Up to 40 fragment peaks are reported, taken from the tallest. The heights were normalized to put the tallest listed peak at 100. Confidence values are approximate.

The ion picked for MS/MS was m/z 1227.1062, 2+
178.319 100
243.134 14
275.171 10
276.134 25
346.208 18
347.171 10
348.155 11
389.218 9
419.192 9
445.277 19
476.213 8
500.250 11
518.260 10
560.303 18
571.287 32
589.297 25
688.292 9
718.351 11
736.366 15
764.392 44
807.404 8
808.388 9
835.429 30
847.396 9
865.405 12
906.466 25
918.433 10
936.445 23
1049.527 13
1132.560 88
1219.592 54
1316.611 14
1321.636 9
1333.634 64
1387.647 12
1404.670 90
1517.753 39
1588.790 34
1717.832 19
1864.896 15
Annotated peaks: 243.134 -> b2, 275.171 -> y2, 276.134 -> int FQ, 346.208 -> y3, 347.171 -> int FQA, 348.155 -> int AFE, 389.218 -> int LFQ, 419.192 -> int AFEA, 445.277 -> y4, 476.213 -> int QAFE, 500.250 -> b4-H2O, 518.260 -> b4, 560.303 -> y5, 571.287 -> b5-H2O, 589.297 -> b5, 718.351 -> b6-H2O, 736.366 -> b6, 764.392 -> y7, 835.429 -> y8, 847.396 -> b7-H2O, 865.405 -> b7, 906.466 -> y9, 918.433 -> b8-H2O, 936.445 -> b8, 1049.527 -> b9, 1132.560 -> y11, 1219.592 -> y12, 1316.611 -> y13-NH3, 1321.636 -> b12, 1333.634 -> y13, 1387.647 -> y14-NH3, 1404.670 -> y14, 1517.753 -> y15, 1588.790 -> y16, 1717.832 -> y17, 1864.896 -> y18
Sequences that fit:
- ELFQAFEALANSPEAAGFDVAQK (prob. 99%)
Modified residues: none; Molecular formula: C111H165N27O36; Calculated monoisotopic mass: 2452.1911 Da; Explained intensity: 87%; Precursor neutral mass: 2452.198 Da

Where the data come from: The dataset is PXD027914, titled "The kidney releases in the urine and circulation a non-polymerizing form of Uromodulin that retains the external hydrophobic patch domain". The sample: organism: Homo sapiens; method: Orbitrap Fusion Lumos, trypsin digest, EThcD. The enzyme used for digestion was trypsin. The method of fragmentation was HCD.